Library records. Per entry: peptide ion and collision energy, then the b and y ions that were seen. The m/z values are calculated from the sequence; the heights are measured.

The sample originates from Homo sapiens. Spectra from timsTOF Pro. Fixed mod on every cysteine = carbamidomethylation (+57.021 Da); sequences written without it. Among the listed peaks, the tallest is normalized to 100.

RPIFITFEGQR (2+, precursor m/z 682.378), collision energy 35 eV
360.199(94) y3
367.245(88) b3
489.242(94) y4
627.398(70) b5
636.310(100) y5
728.445(69) b6
850.442(62) y7
997.510(94) y8
1004.556(67) b8
1061.578(70) b9
1110.594(69) y9
1189.636(42) b10

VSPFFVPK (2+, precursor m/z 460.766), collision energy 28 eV
244.166(64) y2
431.229(100) b4
490.302(58) y4
578.297(78) b5
637.371(25) y5
677.366(77) b6
734.424(55) y6
821.456(48) y7

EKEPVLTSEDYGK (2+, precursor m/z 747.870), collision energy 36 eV
367.198(32) y3
387.187(100) b3
482.225(38) y4
583.309(36) b5
696.393(33) b6
698.299(22) y6
797.440(28) b7
799.347(14) y7
884.472(18) b8
912.431(35) y8
1011.499(19) y9
1108.552(61) y10
1128.542(33) b10
1237.595(12) y11

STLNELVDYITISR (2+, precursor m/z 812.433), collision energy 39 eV
302.171(78) b3
375.235(79) y3
416.214(82) b4
476.283(97) y4
545.257(48) b5
589.367(100) y5
752.430(98) y6
757.409(69) b7
867.457(47) y7
872.436(96) b8
966.525(100) y8
1079.609(82) y9
1148.583(68) b10
1208.652(78) y10
1322.695(32) y11

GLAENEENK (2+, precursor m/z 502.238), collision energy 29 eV
390.198(100) y3
633.284(53) y5
762.326(72) y6
833.364(50) y7
857.364(45) b8

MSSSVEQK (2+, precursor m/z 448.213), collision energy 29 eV
275.171(100) y2
393.144(35) b4
404.214(30) y3
503.282(21) y4
621.255(22) b6

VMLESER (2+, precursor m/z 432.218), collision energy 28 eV
231.116(55) b2
304.162(65) y2
391.194(22) y3
520.236(100) y4
633.320(71) y5
764.361(29) y6

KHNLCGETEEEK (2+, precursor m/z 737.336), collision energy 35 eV
493.288(92) b4
821.352(56) y7
839.383(83) b7
940.431(100) b8
981.383(48) y8
1069.473(100) b9
1094.467(99) y9
1198.516(38) b10

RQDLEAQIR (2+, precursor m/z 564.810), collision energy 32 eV
400.194(44) b3
416.262(49) y3
487.299(89) y4
616.341(47) y5
642.321(73) b5
713.358(57) b6
729.425(100) y6
841.416(62) b7
844.452(57) y7
954.500(90) b8
972.511(80) y8

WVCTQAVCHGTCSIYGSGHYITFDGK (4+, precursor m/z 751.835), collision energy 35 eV
286.155(50) b2
319.161(49) y3
446.186(32) b3
466.230(45) y4
490.745(50) y8 2+
547.233(36) b4
562.772(39) y10 2+
567.277(31) y5
591.283(51) y11 2+
672.815(100) y12 2+
680.361(27) y6
729.357(72) y13 2+
746.329(23) b6
772.873(25) y14 2+
843.425(73) y7
845.397(28) b7
852.888(29) y15 2+
903.412(37) y16 2+
931.923(43) y17 2+
940.897(36) b16 2+
980.484(62) y8
1000.452(54) y18 2+
1037.505(41) y9
1080.467(45) y19 2+
1081.454(60) b19 2+
1124.537(36) y10
1130.001(53) y20 2+
1142.487(25) b9
1181.559(39) y11
1199.508(21) b10
1229.549(36) y22 2+
1280.073(63) y23 2+
1344.622(14) y12
1660.703(22) b14

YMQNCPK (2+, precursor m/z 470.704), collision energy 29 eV
295.111(39) b2
404.196(84) y3
518.239(100) y4
646.298(100) y5
777.338(45) y6

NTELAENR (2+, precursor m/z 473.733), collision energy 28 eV
345.140(87) b3
418.204(47) y3
489.242(71) y4
602.326(99) y5
731.368(100) y6
832.416(97) y7

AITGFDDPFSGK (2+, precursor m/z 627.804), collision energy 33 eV
286.176(19) b3
291.166(19) y3
438.235(14) y4
490.266(28) b5
535.287(100) y5
650.314(28) y6
720.320(18) b7
765.341(25) y7
912.410(27) y8
969.431(53) y9
1070.479(20) y10